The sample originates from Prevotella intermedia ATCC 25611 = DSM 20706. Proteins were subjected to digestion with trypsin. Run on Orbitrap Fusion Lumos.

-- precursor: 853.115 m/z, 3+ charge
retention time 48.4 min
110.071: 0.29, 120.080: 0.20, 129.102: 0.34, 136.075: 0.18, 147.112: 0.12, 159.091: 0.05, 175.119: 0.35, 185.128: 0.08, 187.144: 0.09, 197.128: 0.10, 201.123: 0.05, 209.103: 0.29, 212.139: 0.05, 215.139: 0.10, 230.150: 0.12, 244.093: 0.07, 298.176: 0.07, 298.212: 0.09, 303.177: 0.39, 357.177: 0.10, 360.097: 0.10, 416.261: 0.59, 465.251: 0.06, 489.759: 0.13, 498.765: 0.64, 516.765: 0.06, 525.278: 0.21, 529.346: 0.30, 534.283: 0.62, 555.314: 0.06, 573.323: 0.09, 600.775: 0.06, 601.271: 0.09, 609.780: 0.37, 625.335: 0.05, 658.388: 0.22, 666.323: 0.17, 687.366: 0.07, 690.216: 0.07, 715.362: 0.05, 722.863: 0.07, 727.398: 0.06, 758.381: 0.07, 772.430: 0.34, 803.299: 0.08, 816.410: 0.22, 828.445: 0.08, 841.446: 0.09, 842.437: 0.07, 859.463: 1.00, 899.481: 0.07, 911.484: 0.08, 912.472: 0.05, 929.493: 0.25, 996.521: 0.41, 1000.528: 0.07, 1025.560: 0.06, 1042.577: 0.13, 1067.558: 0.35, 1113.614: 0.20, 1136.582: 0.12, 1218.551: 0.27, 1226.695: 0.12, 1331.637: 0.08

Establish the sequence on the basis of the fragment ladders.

Precursor m/z = 853.115, charge = 3+, neutral mass = 2556.323 Da.

y ions in order from the C-terminus, measured from water plus a proton (19.018):
y1 175.119: +156.101 = R
y2 303.177: +128.058 = Q
y3 416.261: +113.084 = L/I
y4 529.346: +113.085 = L/I
y5 658.388: +129.042 = E
y6 772.430: +114.042 = N
y7 859.463: +87.033 = S
y8 996.521: +137.058 = H
y9 1067.558: +71.037 = A
y10 1218.551: +150.993 = C(+47.98)
y11 1331.637: +113.086 = L/I
Mass difference, last y ion to MH+: 1225.69 = a stretch of undetermined residues

Take a proton (1.007) as the start and read the b series from the N-terminus:
b2 215.139: +214.132 = a gap, perhaps L/I + T
b(n) 573.323: +358.184 = a stretch of undetermined residues
b(n) 687.366: +114.043 = N
b(n) 816.410: +129.044 = E
b(n) 929.493: +113.083 = L/I
b(n) 1042.577: +113.084 = L/I
b(n) 1113.614: +71.037 = A
b(n) 1226.695: +113.081 = L/I

These singly charged ions give only part of the sequence: [gap 214.132][gap 358.184]NELLALLC[Trioxidation]AHSNELLQR. Read L as L or I.

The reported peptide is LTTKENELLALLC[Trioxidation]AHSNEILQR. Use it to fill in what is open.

Gap 214.132 -> LT (214.132)
Gap 358.184 -> TKE (358.185)
The peptide's calculated mass is 2556.322 Da.

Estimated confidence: good, 90%
Assignments: 175.12 y1; 303.18 y2; 416.26 y3; 529.35 y4; 658.39 y5; 772.43 y6; 859.46 y7; 996.52 y8; 498.77 y8^2+; 1067.56 y9; 534.28 y9^2+; 1218.55 y10; 609.78 y10^2+; 1331.64 y11; 666.32 y11^2+; 722.86 y12^2+; 758.38 y13^2+; 215.14 b2; 573.32 b5; 687.37 b6; 816.41 b7; 929.49 b8; 465.25 b8^2+; 1042.58 b9; 1113.61 b10; 1226.70 b11; 841.45 y7-H2O; 842.44 y7-NH3; 489.76 y8-H2O^2+; 525.28 y9-H2O^2+; 600.78 y10-H2O^2+; 601.27 y10-NH3^2+; 197.13 b2-H2O; 298.18 b3-H2O; 555.31 b5-H2O; 911.48 b8-H2O; 912.47 b8-NH3; 187.14 a2; 185.13 internal LA; 209.10 internal AH; 212.14 internal TK-H2O; 230.15 internal TK; 244.09 internal EN; 298.21 internal LLA; 357.18 internal NEL; 360.10 internal C[Trioxidation]AH; 110.07 immonium H